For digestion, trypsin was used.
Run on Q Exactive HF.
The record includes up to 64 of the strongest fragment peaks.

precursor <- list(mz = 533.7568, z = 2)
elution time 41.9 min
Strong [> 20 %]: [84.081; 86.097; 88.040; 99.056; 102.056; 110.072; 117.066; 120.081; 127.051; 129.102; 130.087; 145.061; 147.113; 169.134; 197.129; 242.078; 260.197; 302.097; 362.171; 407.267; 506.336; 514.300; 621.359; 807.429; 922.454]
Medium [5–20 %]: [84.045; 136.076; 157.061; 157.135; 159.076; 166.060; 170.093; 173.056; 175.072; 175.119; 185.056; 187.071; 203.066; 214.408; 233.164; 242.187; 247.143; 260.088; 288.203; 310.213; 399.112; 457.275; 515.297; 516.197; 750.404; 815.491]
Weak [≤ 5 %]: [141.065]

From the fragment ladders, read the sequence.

Precursor: m/z 533.7568; charge: 2+; neutral mass: 1065.499 Da.

The y-ion series, read from the C-terminus, with a start of 19.018 (water plus a proton):
y1 147.113: +128.095 = K
y2 260.197: +113.084 = L/I
y3 407.267: +147.070 = F
y4 506.336: +99.069 = V
y5 621.359: +115.023 = D
y6 750.404: +129.045 = E
y7 807.429: +57.025 = G
y8 922.454: +115.025 = D
Last y ion to whole peptide (MH+): 144.05 = tentatively G + S, order unknown

For the b series, read from the N-terminus and start from a proton (1.007):
b2 145.061: +144.054 = tentatively G + S, order unknown
b3 260.088: +115.027 = D

From these steps alone: (144.054 Da)DGEDVFLK. I and L are not distinguished.

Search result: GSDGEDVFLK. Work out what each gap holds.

The gap of 144.054 is GS, calculated 144.053.
Total: 1065.498 Da calculated, 1065.499 Da from the precursor.

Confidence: high, 99%
Peak labels: imm(E-18) = 84.045, imm(K-17) = 84.081, imm(L/I) = 86.097, imm(D) = 88.040, imm(E) = 102.056, a2 = 117.066, imm(F) = 120.081, b2-18 = 127.051, y1-18 = 129.102, y1-17 = 130.087, b2 = 145.061, y1 = 147.113, GE-28 internal = 159.076, DG internal = 173.056, SD-28 internal = 175.072, SD-18 internal = 185.056, GE internal = 187.071, SD internal = 203.066, b3-18 = 242.078, y2-18 = 242.187, VF internal = 247.143, b3 = 260.088, y2 = 260.197, DGE internal = 302.097, DVF internal = 362.171, y3 = 407.267, y4 = 506.336, y5 = 621.359, y6 = 750.404, y7 = 807.429, y8 = 922.454